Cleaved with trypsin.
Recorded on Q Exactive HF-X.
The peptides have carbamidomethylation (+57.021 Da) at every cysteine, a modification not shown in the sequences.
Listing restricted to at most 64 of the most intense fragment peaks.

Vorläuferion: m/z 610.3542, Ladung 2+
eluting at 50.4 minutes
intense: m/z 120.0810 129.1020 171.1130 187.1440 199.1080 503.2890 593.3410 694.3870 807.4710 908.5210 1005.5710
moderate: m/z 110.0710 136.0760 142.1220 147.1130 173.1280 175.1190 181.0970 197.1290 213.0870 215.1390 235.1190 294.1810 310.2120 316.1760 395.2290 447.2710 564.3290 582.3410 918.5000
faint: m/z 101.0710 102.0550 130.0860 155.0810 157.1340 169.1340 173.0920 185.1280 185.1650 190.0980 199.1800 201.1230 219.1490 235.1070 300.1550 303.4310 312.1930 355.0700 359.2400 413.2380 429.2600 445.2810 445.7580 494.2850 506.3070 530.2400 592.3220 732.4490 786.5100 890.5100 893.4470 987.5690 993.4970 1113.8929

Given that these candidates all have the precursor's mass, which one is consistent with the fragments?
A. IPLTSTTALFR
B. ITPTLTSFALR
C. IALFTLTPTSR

ITPTLTSFALR, listed as B. b and y ions matched: 2 for A, 12 for B and 3 for C.

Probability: 99%
Interpreted peaks: {"120.08": "immonium F", "157.13": "internal AL-CO", "171.11": "internal TP-CO", "175.12": "y1", "181.10": "internal TP-H2O", "185.13": "internal AL", "187.14": "a2", "197.13": "b2-H2O", "199.11": "internal TP", "215.14": "b2", "235.11": "internal SF", "294.18": "b3-H2O", "300.16": "internal TPT", "312.19": "b3", "359.24": "y3", "395.23": "b4-H2O", "413.24": "b4", "445.76": "y8-H2O++", "494.29": "y9-H2O++", "503.29": "y9++", "506.31": "y4", "593.34": "y5", "694.39": "y6", "807.47": "y7", "890.51": "y8-H2O", "908.52": "y8", "987.57": "y9-H2O", "1005.57": "y9"}